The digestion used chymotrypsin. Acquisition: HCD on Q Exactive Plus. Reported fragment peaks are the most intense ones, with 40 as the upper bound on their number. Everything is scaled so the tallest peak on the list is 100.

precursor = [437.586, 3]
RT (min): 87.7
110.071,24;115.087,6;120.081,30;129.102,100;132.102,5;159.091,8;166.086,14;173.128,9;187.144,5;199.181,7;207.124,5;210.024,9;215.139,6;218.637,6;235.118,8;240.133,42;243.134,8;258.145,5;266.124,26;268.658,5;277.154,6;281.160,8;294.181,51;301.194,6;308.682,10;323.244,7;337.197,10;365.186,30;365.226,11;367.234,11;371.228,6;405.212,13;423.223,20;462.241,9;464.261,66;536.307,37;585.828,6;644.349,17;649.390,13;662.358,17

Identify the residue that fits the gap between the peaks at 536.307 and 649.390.
Here the gap is 113.083, a match for leucine or isoleucine (L/I) with its residue mass of 113.084.

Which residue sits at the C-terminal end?
Phenylalanine [F].

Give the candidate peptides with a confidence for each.
AGHVVPTILEKF (almost certain)

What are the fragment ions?
110.07 -> immonium H; 120.08 -> immonium F; 166.09 -> y1; 187.14 -> internal-TI-CO; 215.14 -> internal-TI; 240.13 -> internal-EK-H2O; 243.13 -> internal-LE; 258.15 -> internal-EK; 266.12 -> b3; 268.66 -> y4^2; 277.15 -> y2-NH3; 281.16 -> b6^2; 294.18 -> y2; 371.23 -> internal-LEK; 405.21 -> y3-H2O; 423.22 -> y3; 464.26 -> b5; 536.31 -> y4; 644.35 -> b7-H2O; 649.39 -> y5; 662.36 -> b7

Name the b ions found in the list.
b3, b5, b6 and b7.